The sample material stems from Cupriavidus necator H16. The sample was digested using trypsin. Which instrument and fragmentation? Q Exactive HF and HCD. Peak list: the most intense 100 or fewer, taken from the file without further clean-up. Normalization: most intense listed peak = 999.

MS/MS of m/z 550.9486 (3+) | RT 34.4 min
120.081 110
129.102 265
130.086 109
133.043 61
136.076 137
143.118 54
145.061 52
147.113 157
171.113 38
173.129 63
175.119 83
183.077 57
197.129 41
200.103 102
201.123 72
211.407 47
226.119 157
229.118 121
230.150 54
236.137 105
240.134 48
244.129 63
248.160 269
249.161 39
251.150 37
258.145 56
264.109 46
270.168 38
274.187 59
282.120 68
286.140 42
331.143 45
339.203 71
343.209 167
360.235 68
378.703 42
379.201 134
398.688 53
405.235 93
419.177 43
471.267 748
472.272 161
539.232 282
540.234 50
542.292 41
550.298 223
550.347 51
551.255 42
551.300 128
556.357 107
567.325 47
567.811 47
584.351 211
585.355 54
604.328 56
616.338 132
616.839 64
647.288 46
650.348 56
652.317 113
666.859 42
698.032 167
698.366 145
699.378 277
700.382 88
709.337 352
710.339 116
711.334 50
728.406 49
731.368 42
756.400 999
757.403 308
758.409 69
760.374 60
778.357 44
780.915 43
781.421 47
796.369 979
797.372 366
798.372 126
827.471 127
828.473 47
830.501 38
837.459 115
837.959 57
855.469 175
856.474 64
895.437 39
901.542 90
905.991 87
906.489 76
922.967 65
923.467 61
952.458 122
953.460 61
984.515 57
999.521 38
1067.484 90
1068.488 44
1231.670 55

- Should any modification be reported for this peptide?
  Yes - deamidation on N6 and carbamidomethylation on C12.

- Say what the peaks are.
  147.113: y1 +K | 248.160: y2 +T | 379.201: y3 +M | 539.232: y4 +C[Carbamidomethyl] | 652.317: y5 +L | 709.337: y6 +G | 796.369: y7 +S | 398.688: y7^2+ | 895.437: y8 +V | 952.458: y9 +G | 1067.484: y10 +N[Deamidated] | 343.209: b3 +RSV | 471.267: b4 +Q | 236.137: b4^2+ | 584.351: b5 +I | 699.378: b6 +N[Deamidated] | 756.400: b7 +G | 378.703: b7^2+ | 855.469: b8 +V | 999.521: b10 +SG | 129.102: y1-H2O | 130.086: y1-NH3 | 230.150: y2-H2O | 778.357: y7-H2O | 567.325: b5-NH3 | 837.459: b8-H2O | 556.357: a5 | 728.406: a7 | 827.471: a8 | 143.118: internal GL-CO | 145.061: internal SG | 171.113: internal GL | 201.123: internal IN[Deamidated]-CO | 226.119: internal GVS-H2O | 229.118: internal IN[Deamidated] | 240.134: internal SGL-H2O | 244.129: internal GVS | 258.145: internal SGL | 286.140: internal IN[Deamidated]G | 331.143: internal GLC[Carbamidomethyl] | 133.043: C(cam) immonium | 472.272: b4 isotope | 540.234: y4 isotope | 585.355: b5 isotope | 700.382: b6 isotope | 710.339: y6 isotope | 757.403: b7 isotope | 758.409: b7 2nd isotope | 797.372: y7 isotope | 798.372: y7 2nd isotope | 828.473: a8 isotope | 856.474: b8 isotope | 953.460: y9 isotope | 1068.488: y10 isotope

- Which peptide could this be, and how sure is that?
  RSVQIN[Deamidated]GVSGLC[Carbamidomethyl]MTK
Assignment confidence: almost certain, 99%
Also possible: none found